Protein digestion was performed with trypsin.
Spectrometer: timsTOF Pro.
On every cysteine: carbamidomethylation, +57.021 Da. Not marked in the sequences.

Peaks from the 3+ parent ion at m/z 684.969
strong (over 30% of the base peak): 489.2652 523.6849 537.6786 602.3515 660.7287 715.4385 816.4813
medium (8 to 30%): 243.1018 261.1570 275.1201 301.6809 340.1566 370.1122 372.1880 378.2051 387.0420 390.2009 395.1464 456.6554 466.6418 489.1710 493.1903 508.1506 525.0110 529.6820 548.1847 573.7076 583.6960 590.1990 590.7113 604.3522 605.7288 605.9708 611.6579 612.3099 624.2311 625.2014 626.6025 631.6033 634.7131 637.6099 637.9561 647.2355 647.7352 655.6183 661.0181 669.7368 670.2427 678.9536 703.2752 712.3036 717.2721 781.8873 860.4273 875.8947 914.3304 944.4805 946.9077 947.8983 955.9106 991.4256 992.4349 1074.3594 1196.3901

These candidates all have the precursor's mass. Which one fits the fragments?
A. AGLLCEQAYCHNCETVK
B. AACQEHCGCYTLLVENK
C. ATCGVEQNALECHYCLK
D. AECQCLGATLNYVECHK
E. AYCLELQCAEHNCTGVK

B
Tally of matched b and y ions: 1 for A, 14 for B, 1 for C, 2 for D and 1 for E.

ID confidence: 99%
Annotated peaks: {"261.16": "y2", "275.12": "a3", "301.68": "y5^2", "372.19": "y3-H2O", "378.21": "internal-YTL", "390.20": "y3", "489.27": "y4", "537.68": "b9^2", "602.35": "y5", "637.61": "y15^3", "660.73": "b11-H2O^2", "669.74": "b11^2", "670.24": "b11^2 isotope", "678.95": "parent-H2O^3", "715.44": "y6", "717.27": "b12-H2O^2", "816.48": "y7", "875.89": "y14^2", "914.33": "b8", "946.91": "y15-H2O^2", "955.91": "y15^2", "991.43": "y16^2", "1074.36": "b9"}